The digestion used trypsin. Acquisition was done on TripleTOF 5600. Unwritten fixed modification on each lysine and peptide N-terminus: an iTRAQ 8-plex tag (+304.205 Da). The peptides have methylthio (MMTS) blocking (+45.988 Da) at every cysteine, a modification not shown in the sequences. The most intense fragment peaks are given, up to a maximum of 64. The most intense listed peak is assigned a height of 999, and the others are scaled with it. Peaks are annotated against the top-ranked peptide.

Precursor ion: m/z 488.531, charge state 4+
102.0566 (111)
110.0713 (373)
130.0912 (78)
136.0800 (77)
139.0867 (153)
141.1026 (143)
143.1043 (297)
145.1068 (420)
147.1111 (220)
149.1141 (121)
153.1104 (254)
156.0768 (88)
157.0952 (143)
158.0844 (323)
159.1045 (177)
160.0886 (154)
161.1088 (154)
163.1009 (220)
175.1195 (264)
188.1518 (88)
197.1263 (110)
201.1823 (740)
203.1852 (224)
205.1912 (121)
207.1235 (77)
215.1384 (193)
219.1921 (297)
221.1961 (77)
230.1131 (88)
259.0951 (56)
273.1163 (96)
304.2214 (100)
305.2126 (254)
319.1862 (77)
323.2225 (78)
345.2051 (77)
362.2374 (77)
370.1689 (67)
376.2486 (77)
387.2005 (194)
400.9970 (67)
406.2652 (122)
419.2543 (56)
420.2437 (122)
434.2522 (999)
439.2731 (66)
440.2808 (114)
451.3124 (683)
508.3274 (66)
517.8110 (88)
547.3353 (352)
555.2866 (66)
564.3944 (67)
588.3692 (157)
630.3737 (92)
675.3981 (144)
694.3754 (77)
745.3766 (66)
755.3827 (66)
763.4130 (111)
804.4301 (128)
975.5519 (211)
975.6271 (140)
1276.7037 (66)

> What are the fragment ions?
b(1) = 434.2522, b(2) = 547.3353, y(1) = 175.1195, cleaved tag = 305.2126, y(3) = 387.2005, b(3) = 675.3981, b(4) = 804.4301, a(1) = 406.2652, y(2)-17 = 273.1163, y(9)-17^2+ = 694.3754, y(3)-17 = 370.1689, y(8) = 1276.7037

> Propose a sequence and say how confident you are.
EIQELQSKPDR (prob. 0.98)

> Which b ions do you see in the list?
b1, b2, b3 and b4.